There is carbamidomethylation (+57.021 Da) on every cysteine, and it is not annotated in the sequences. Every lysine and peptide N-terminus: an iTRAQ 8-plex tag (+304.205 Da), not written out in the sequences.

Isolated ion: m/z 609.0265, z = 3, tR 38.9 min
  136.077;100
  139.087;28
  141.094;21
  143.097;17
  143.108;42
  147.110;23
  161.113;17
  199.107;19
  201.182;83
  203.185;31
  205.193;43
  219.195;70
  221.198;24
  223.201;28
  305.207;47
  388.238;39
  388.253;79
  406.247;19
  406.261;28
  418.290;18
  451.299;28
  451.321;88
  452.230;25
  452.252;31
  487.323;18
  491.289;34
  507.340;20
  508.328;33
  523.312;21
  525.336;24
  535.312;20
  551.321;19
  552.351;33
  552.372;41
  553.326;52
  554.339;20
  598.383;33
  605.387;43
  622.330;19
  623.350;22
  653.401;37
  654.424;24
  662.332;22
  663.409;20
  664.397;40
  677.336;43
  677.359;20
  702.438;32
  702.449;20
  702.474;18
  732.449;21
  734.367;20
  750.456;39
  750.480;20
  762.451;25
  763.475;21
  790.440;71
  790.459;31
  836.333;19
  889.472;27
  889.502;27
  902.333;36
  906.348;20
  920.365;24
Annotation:
m/z 451.321: y1 +K
m/z 605.387: y3 +PG
m/z 702.449: y4 +P
m/z 491.289: b1 +W
m/z 677.359: b3 +EG
m/z 790.440: b4 +L
m/z 889.502: b5 +V
m/z 136.077: Y immonium
Likeliest peptide: WEGLVYAPPGK
Confidence: probable, 90%
PTMs: only the fixed ones
Calculated mass: 1824.0395 Da
Protein match: Thyroid hormone receptor associated protein 3 (THRAP3, A0ABI7YUA9)
Taxon: Felis catus
Order taken from the database: E2-G3, Y6-A7, P9-G10

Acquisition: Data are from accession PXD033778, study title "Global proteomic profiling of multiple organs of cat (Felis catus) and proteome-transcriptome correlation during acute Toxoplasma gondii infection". Material from Felis catus was analysed. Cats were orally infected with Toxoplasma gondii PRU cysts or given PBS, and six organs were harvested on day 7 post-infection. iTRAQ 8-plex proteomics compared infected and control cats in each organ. The sample: time: 7 days post-infection. The peptides come from proteins digested with trypsin. These spectra were measured on TripleTOF 5600.